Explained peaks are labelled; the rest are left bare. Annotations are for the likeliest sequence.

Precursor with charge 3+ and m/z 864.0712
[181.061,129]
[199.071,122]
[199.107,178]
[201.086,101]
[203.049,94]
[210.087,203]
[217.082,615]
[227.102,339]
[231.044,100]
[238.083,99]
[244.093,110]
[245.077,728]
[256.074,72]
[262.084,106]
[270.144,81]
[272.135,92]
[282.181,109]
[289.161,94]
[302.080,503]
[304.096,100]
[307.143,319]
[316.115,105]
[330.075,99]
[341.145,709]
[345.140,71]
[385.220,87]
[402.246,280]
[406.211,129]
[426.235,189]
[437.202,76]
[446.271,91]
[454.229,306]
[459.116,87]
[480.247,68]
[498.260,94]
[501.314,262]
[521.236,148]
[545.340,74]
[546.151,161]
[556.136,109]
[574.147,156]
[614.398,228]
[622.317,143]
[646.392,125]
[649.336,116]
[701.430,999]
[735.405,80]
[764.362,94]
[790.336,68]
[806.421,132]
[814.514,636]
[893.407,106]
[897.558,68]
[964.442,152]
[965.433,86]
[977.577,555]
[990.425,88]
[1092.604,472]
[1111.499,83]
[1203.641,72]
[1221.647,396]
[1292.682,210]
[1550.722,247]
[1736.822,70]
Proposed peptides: unknown
Observed mass: 2589.192 Da

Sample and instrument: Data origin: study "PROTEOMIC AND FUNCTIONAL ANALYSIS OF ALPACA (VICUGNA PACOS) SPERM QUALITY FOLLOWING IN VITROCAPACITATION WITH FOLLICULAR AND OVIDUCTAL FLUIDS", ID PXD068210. organism=Vicugna pacos. The study asks how follicular fluid and oviductal fluid from the peri-ovulatory female tract shape alpaca sperm capacitation. Pooled sperm were incubated in Fert-TALP alone or with 20% follicular or oviductal fluid, and sperm function and proteomes were compared. The fluids themselves were also profiled. The runs here are duplicate injections of pooled follicular fluid. Recorded for this sample: material: follicular fluid; time: preovulatory (7-9 mm follicles). Enzymatic digestion was performed using trypsin. The fragmentation method was HCD, and the measurements were made on Q Exactive.